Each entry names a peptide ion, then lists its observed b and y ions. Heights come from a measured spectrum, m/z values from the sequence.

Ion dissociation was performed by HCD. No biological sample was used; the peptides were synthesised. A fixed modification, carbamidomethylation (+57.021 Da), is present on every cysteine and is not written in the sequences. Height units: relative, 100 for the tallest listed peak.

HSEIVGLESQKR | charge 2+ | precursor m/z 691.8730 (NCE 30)
[
175.119 / 42 (y1+)
225.098 / 76 (b2+)
354.141 / 17 (b3+)
467.225 / 50 (b4+)
518.305 / 11 (y4+)
566.293 / 29 (b5+)
623.344 / 15 (y11++)
647.347 / 13 (y5+)
736.399 / 12 (b7+)
760.431 / 14 (y6+)
817.453 / 100 (y7+)
916.521 / 70 (y8+)
1029.605 / 31 (y9+)
1158.648 / 78 (y10+)
1245.680 / 56 (y11+)
]

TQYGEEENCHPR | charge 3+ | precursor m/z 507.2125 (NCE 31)
[
175.119 / 14 (y1+)
230.114 / 54 (b2+)
272.172 / 49 (y2+)
409.231 / 8 (y3+)
471.198 / 9 (y7++)
535.720 / 8 (y8++)
564.230 / 62 (y9++)
569.261 / 8 (y4+)
645.762 / 100 (y10++)
683.304 / 12 (y5+)
812.347 / 10 (y6+)
941.389 / 13 (y7+)
1127.453 / 7 (y9+)
]

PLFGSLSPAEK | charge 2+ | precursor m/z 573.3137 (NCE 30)
[
147.113 / 27 (y1+)
211.144 / 61 (b2+)
358.213 / 11 (b3+)
444.245 / 32 (y4+)
502.266 / 5 (b5+)
531.277 / 12 (y5+)
731.393 / 12 (y7+)
788.415 / 42 (y8+)
935.483 / 100 (y9+)
1048.567 / 19 (y10+)
]

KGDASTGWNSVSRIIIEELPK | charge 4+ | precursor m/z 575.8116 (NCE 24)
[
147.113 / 3 (y1+)
244.166 / 7 (y2+)
357.250 / 3 (y3+)
364.713 / 5 (y6++)
372.188 / 5 (b4+)
402.188 / 31 (b8++)
449.553 / 7 (b13+++)
459.209 / 14 (b9++)
459.220 / 14 (b5+)
461.945 / 4 (y12+++)
486.292 / 3 (y4+)
499.959 / 13 (y13+++)
502.725 / 16 (b10++)
560.267 / 16 (b6+)
561.986 / 10 (y14+++)
562.637 / 4 (b16+++)
599.364 / 59 (y10++)
615.335 / 11 (y5+)
617.289 / 49 (b7+)
648.898 / 48 (y11++)
673.826 / 5 (b13++)
692.414 / 88 (y12++)
728.419 / 25 (y6+)
730.368 / 14 (b14++)
749.435 / 100 (y13++)
786.910 / 8 (b15++)
803.368 / 23 (b8+)
841.503 / 3 (y7+)
842.475 / 8 (y14++)
843.452 / 4 (b16++)
870.986 / 6 (y15++)
917.411 / 4 (b9+)
]

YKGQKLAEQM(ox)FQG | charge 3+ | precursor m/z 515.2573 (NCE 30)
[
204.098 / 13 (y2+)
292.166 / 22 (b2+)
359.716 / 4 (b6++)
459.756 / 7 (b8++)
477.246 / 9 (b4+)
523.785 / 82 (b9++)
597.303 / 100 (b10++)
598.292 / 20 (y10++)
605.341 / 6 (b5+)
670.837 / 18 (b11++)
718.425 / 4 (b6+)
789.462 / 4 (b7+)
918.504 / 3 (b8+)
1046.563 / 2 (b9+)
]

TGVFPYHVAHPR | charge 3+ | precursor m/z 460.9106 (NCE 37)
[
159.076 / 42 (b2+)
175.119 / 30 (y1+)
258.145 / 12 (b3+)
272.172 / 29 (y2+)
290.172 / 5 (y5++)
358.701 / 55 (y6++)
409.231 / 15 (y3+)
440.233 / 11 (y7++)
480.268 / 100 (y4+)
488.759 / 21 (y8++)
562.293 / 17 (y9++)
579.336 / 69 (y5+)
716.395 / 53 (y6+)
879.458 / 27 (y7+)
976.511 / 32 (y8+)
1123.580 / 4 (y9+)
]

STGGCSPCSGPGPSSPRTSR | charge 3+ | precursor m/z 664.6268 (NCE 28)
[
189.087 / 4 (b2+)
303.130 / 1 (b4+)
352.196 / 1 (y6++)
444.238 / 2 (y8++)
463.161 / 2 (b5+)
472.749 / 2 (y9++)
521.275 / 6 (y10++)
549.786 / 8 (y11++)
550.193 / 3 (b6+)
593.302 / 7 (y12++)
673.318 / 5 (y13++)
721.844 / 100 (y14++)
765.360 / 16 (y15++)
845.375 / 5 (y16++)
873.886 / 5 (y17++)
902.397 / 18 (y18++)
]

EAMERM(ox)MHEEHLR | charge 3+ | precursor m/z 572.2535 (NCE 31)
[
175.119 / 59 (y1+)
201.087 / 25 (b2+)
288.203 / 10 (y2+)
410.707 / 39 (y6++)
425.262 / 35 (y3+)
476.227 / 9 (y7++)
516.707 / 25 (b8++)
554.305 / 74 (y4+)
581.228 / 10 (b9++)
627.795 / 16 (y9++)
645.749 / 11 (b10++)
683.347 / 100 (y5+)
692.316 / 27 (y10++)
714.279 / 11 (b11++)
757.837 / 77 (y11++)
764.307 / 7 (b6+)
793.355 / 27 (y12++)
820.406 / 22 (y6+)
895.347 / 16 (b7+)
951.447 / 9 (y7+)
]

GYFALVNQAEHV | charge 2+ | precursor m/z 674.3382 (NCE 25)
[
118.086 / 1 (y1+)
221.092 / 27 (b2+)
255.145 / 18 (y2+)
349.167 / 1 (y6++)
368.160 / 74 (b3+)
384.188 / 10 (y3+)
398.701 / 2 (y7++)
439.198 / 65 (b4+)
455.225 / 24 (y4+)
490.762 / 4 (y9++)
552.282 / 38 (b5+)
564.296 / 25 (y10++)
583.283 / 12 (y5+)
615.799 / 1 (b11++)
645.828 / 1 (y11++)
651.350 / 18 (b6+)
697.326 / 93 (y6+)
765.393 / 1 (b7+)
796.395 / 100 (y7+)
893.452 / 4 (b8+)
909.479 / 62 (y8+)
964.489 / 1 (b9+)
980.516 / 50 (y9+)
1093.531 / 1 (b10+)
1127.584 / 14 (y10+)
]

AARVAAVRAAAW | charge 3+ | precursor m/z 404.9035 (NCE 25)
[
143.081 / 1 (b2+)
150.095 / 1 (b3++)
199.629 / 1 (b4++)
205.097 / 32 (y1+)
235.148 / 1 (b5++)
270.666 / 1 (b6++)
276.134 / 6 (y2+)
299.183 / 2 (b3+)
320.200 / 1 (b7++)
337.193 / 1 (y6++)
347.171 / 1 (y3+)
398.251 / 7 (b4+)
418.208 / 1 (y4+)
433.770 / 4 (b9++)
469.288 / 28 (b5+)
504.807 / 100 (b11++)
535.815 / 1 (y10++)
540.325 / 2 (b6+)
571.333 / 1 (y11++)
574.310 / 1 (y5+)
639.394 / 1 (b7+)
673.378 / 1 (y6+)
744.415 / 1 (y7+)
815.452 / 1 (y8+)
866.532 / 1 (b9+)
937.569 / 1 (b10+)
]